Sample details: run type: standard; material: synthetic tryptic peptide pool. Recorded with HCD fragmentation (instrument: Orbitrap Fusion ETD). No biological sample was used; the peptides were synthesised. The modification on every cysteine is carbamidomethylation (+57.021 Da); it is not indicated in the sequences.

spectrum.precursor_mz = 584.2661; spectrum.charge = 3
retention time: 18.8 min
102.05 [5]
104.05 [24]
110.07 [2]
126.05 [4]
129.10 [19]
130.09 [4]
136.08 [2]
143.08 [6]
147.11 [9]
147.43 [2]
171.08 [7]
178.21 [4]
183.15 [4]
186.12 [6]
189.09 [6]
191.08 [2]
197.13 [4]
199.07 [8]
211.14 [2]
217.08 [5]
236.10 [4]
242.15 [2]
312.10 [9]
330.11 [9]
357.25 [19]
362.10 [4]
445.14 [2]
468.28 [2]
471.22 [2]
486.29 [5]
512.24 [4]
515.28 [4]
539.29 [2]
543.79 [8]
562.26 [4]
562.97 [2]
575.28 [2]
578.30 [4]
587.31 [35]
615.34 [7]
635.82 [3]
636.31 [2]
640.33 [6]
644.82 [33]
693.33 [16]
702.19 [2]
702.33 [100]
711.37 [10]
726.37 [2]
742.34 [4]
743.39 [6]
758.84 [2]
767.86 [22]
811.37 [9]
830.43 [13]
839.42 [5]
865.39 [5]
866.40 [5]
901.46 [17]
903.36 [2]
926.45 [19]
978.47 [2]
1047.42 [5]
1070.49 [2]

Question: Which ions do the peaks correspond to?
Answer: 147.11 -> y1 +K; 357.25 -> y3 +PL; 486.29 -> y4 +E; 615.34 -> y5 +E; 743.39 -> y6 +Q; 830.43 -> y7 +S; 901.46 -> y8 +A; 515.28 -> y9++ +K; 543.79 -> y10++ +G; 587.31 -> y11++ +S; 644.82 -> y12++ +D; 702.33 -> y13++ +D; 767.86 -> y14++ +M; 512.24 -> y14+++; 811.37 -> y15++ +S; 217.08 -> b2 +ES; 129.10 -> y1-H2O; 130.09 -> y1-NH3; 468.28 -> y4-H2O; 726.37 -> y6-NH3; 578.30 -> y11-H2O++; 635.82 -> y12-H2O++; 636.31 -> y12-NH3++; 693.33 -> y13-H2O++; 758.84 -> y14-H2O++; 199.07 -> b2-H2O; 330.11 -> b3-H2O; 445.14 -> b4-H2O; 102.05 -> a1; 189.09 -> a2; 183.15 -> internal-PL-CO; 186.12 -> internal-GK; 211.14 -> internal-PL; 362.10 -> internal-MDD; 104.05 -> imm M

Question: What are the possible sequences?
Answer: ESMDDSGKASQEEPLK
P(correct): 0.99